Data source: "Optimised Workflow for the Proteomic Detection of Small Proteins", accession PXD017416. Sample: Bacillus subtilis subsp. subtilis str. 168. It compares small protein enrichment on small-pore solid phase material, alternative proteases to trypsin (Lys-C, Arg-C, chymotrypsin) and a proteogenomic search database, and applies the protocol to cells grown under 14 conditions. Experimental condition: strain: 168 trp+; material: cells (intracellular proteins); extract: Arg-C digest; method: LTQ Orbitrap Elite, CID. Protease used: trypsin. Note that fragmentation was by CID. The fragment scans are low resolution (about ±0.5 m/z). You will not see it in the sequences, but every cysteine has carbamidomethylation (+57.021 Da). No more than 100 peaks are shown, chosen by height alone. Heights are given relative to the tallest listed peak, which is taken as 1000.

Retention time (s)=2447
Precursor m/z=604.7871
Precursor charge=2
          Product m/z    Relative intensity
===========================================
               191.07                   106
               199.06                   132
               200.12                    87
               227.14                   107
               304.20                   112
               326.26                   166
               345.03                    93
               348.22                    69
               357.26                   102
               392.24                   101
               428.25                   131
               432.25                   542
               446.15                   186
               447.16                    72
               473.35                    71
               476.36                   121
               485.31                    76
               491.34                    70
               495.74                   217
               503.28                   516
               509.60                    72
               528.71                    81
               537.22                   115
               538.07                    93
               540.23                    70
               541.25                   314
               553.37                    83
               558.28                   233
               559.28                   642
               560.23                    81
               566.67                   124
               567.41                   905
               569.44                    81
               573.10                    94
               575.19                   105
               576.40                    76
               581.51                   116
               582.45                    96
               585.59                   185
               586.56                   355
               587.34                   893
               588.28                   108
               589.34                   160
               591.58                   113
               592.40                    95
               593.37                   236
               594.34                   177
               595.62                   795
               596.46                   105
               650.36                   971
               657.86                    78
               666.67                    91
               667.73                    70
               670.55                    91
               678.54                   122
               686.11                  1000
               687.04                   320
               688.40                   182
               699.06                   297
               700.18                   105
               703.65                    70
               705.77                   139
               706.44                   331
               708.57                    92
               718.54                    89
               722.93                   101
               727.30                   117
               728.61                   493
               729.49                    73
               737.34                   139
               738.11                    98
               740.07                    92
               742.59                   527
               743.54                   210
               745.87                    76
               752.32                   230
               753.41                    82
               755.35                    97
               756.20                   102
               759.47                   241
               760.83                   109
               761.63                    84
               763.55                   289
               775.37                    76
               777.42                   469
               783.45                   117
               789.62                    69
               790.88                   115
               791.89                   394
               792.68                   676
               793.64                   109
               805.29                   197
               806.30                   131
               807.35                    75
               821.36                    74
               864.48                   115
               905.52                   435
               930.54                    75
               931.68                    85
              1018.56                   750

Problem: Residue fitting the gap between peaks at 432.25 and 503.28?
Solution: For a gap of 71.03, the match is alanine (A), with residue mass 71.04.

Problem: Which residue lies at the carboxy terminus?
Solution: Glycine (G).

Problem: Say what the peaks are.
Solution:
y6+: 650.36
b11++ or y11-H2O++: 567.41
p-H2O++: 595.62
b10+: 1018.56
b6+: 559.28
y4+: 432.25
y5+: 503.28
b8+: 777.42
b9+: 905.52
b7+: 706.44
b6-H2O+: 541.25
y7+: 763.55
b8-H2O+: 759.47
b5+: 446.15
b7-H2O+: 688.40
b5-H2O+: 428.25
y8+: 864.48
y3+: 304.20
y2+: 191.07
b4+: 345.03
b6+ M+1: 560.23
y5-H2O+: 485.31
b5+ M+1: 447.16

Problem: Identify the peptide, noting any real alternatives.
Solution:
1. GGDDTLFAKIDG, probability 99%